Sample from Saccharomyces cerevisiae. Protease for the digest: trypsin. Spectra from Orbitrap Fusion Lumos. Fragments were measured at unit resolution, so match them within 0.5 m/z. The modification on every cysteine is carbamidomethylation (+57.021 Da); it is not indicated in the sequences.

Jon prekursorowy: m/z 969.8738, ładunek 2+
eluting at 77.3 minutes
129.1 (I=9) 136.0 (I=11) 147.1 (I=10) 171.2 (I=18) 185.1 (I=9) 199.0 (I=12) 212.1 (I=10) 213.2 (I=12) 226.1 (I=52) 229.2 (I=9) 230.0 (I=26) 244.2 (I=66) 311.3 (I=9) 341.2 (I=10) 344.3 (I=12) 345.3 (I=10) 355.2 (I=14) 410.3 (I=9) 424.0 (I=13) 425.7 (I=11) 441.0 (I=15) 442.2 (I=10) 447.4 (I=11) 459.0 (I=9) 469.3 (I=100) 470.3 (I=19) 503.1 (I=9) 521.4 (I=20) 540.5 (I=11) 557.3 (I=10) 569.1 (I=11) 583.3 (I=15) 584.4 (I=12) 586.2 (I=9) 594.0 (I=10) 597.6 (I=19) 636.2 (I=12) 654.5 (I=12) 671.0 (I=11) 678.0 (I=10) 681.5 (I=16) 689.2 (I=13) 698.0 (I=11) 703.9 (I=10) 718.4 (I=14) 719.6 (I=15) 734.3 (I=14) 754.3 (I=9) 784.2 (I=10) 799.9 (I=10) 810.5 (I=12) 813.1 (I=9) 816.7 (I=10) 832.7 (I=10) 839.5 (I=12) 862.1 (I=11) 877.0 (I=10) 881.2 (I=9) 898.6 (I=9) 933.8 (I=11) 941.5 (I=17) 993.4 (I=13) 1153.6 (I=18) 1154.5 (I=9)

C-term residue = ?
K, lysine.

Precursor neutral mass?
The calculation (m/z − 1.00728) × 2 returns 1937.733 Da.

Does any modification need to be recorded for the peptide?
Affirmative: phosphorylation on T7.

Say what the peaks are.
147.1 [y1 +K] | 244.2 [y2 +P] | 469.3 [y4 +PQ] | 941.5 [y8] | 230.0 [b2 +DN] | 344.3 [b3 +N] | 459.0 [b4 +D] | 129.1 [y1-H2O] | 226.1 [y2-H2O] | 355.2 [y3-NH3] | 1153.6 [y10-H3PO4] | 212.1 [b2-H2O] | 442.2 [b4-NH3] | 557.3 [b5-NH3] | 470.3 [y4 isotope] | 1154.5 [y10-H3PO4 isotope]

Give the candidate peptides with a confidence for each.
DNNDDNT(ph)EELDDPQPK 0.99

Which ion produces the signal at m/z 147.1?
That peak, m/z 147.1, is y1: the last residue (K), charge 1+.

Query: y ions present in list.
y1, y2, y4 and y8.

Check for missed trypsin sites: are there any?
No missed sites.

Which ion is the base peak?
mz=469.3; ion=y4; description=the last 4 residues (PQPK), charge 1+